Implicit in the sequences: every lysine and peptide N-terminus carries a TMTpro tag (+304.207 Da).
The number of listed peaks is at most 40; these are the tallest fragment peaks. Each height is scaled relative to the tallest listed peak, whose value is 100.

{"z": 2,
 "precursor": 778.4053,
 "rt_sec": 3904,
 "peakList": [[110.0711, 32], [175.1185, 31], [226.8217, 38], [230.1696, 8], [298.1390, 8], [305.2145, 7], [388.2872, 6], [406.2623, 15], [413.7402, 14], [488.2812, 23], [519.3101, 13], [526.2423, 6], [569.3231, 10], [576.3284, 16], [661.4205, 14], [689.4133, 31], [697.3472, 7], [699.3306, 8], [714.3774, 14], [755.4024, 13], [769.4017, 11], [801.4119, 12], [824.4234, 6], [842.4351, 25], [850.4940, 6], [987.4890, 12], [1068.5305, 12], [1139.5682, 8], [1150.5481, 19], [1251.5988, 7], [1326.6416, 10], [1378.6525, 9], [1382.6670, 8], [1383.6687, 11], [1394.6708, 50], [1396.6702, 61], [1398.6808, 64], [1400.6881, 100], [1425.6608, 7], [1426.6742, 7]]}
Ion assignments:
175.1185: y1
298.1390: internal-PEA
305.2145: tag ion
406.2623: b1
488.2812: y4
569.3231: b2
697.3472: y6-17
714.3774: y6
755.4024: b3
769.4017: prec-18^2
801.4119: y7
824.4234: b4-18
842.4351: b4
987.4890: y8
1068.5305: b6
1139.5682: b7
1150.5481: y9
Putative peptide: TYWSPEAIER (confidence 0.99)
PTMs: only the fixed ones; Mass error: -2.7 ppm; Intensity explained: 31%; Measured neutral mass: 1554.796 Da; Residues whose order the peaks leave open: P5-E6, I8-E9

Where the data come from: Digestion was done with trypsin. MS instrument: Orbitrap Fusion Lumos.